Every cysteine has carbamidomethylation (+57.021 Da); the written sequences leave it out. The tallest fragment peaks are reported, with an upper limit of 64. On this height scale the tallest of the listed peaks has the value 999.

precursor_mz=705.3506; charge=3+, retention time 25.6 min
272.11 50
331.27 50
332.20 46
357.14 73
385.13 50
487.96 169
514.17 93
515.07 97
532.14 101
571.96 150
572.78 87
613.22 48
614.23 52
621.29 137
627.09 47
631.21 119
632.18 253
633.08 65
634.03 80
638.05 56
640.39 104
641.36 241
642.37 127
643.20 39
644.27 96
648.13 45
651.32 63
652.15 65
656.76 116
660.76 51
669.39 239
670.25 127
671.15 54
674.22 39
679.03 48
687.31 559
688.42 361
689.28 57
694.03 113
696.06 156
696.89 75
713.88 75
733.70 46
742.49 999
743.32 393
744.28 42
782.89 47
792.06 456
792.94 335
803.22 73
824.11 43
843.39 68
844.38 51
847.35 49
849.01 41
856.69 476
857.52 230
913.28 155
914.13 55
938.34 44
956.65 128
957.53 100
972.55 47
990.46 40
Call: SDSLEVGNAVNPKPSDNDKK
Confidence in the match: confident, 99%
PTMs: none
Molecular formula: C87H144N26O35
Theoretical neutral mass: 2113.0287 Da
Cleavages seen: 8 of 19
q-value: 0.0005
Stretches of unproven order: S1-D2, S3-L4, N8-A9, N11-K13, P14-K20
Interpreted peaks: 803.22 is y7, 571.96 is y10++, 621.29 is y11++, 713.88 is y13++, 742.49 is y14++, 792.06 is y15++, 856.69 is y16++, 956.65 is y18++, 532.14 is b5, 631.21 is b6, 972.55 is b10, 272.11 is b3-H2O, 385.13 is b4-H2O, 514.17 is b5-H2O, 696.06 is b14-H2O++, 913.28 is y17++ or y8-H2O

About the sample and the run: Untargeted LC-MS runs of samples labelled Opuntia (prickly pear cactus), in two groups coded E and EndoR that were acquired on different occasions. Peptides were generated by digestion with trypsin. Spectra were acquired by CID fragmentation. Low-resolution MS/MS; allow 0.5 m/z on fragment masses.